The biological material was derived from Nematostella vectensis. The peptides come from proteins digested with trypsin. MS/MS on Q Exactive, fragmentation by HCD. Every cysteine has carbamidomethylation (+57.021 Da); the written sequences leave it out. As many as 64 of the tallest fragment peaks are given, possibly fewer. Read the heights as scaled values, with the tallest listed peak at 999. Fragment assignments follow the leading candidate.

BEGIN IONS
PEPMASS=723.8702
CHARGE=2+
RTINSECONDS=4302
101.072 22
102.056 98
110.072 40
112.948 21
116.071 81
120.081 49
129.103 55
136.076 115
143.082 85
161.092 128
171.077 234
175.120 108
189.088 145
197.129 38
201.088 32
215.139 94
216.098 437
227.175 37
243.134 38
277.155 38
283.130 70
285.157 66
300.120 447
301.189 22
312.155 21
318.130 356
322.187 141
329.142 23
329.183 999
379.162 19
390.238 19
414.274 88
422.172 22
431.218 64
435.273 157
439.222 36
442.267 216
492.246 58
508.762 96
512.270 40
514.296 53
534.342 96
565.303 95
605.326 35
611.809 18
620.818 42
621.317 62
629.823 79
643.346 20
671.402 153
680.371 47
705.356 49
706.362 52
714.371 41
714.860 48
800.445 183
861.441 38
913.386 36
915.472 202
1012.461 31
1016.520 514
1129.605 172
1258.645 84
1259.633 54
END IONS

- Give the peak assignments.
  [(175.12, "y1"), (322.19, "y2"), (435.27, "y3"), (534.34, "y4"), (671.40, "y5"), (800.45, "y6"), (915.47, "y7"), (1016.52, "y8"), (508.76, "y8(2+)"), (1129.61, "y9"), (565.30, "y9(2+)"), (1258.65, "y10"), (629.82, "y10(2+)"), (189.09, "b2"), (318.13, "b3"), (431.22, "b4"), (913.39, "b8"), (1012.46, "b9"), (620.82, "y10-H2O(2+)"), (621.32, "y10-NH3(2+)"), (171.08, "b2-H2O"), (300.12, "b3-H2O"), (161.09, "a2"), (714.86, "precursor-H2O(2+)"), (197.13, "IT-H2O internal"), (215.14, "IT internal"), (243.13, "EI internal"), (102.06, "immonium E"), (110.07, "immonium H"), (120.08, "immonium F")]

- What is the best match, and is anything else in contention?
  STEITDEHVIFR 0.99

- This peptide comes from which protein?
  ZP domain-containing protein (NEMVEDRAFT_v1g245496, A7SIJ9), residues 78 to 89.

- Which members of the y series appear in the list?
  y1, y2, y3, y4, y5, y6, y7, y8, y9 and y10.

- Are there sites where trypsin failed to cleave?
  No.